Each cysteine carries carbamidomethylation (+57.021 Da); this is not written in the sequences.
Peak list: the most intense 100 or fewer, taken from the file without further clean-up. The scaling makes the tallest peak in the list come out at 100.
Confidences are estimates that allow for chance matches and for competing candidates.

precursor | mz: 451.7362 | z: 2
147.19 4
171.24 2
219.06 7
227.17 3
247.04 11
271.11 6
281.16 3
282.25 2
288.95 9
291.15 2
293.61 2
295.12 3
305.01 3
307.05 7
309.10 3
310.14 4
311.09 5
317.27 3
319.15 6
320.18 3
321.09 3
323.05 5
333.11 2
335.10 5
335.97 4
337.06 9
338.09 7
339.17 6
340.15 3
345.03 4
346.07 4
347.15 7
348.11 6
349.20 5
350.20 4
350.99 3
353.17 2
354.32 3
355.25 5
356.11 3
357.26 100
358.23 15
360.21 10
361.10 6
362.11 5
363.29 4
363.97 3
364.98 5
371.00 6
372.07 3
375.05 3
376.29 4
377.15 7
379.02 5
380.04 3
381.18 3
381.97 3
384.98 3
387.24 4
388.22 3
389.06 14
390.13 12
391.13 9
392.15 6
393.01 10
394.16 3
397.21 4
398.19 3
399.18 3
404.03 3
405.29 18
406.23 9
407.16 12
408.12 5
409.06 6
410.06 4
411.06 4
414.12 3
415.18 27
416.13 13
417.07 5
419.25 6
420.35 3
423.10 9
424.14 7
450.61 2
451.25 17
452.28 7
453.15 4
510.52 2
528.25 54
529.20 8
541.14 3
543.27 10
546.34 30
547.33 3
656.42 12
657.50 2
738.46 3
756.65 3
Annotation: 147.19 y1, 357.26 y3, 543.27 y5, 656.42 y6, 247.04 b2, 360.21 b3, 546.34 b5, 528.25 b5-18, 738.46 b7-18, 358.23 y3 isotope, 529.20 b5-18 isotope, 547.33 b5 isotope, 657.50 y6 isotope
Putative IDs:
1. DMISVPLQ | secure, 98%
Calculated monoisotopic mass: 901.4579 Da
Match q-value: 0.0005
Taxon: Schizosaccharomyces pombe
Measured neutral mass: 901.458 Da
Order not shown by the fragments: D1-M2, S4-V5, P6-L7

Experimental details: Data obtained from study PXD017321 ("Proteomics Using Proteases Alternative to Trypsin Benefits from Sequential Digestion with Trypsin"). Sample organism: Schizosaccharomyces pombe OY26. The peptide ions were fragmented by CID; the mass spectrometer was LTQ Orbitrap Elite. The fragment scans are low resolution (about ±0.5 m/z).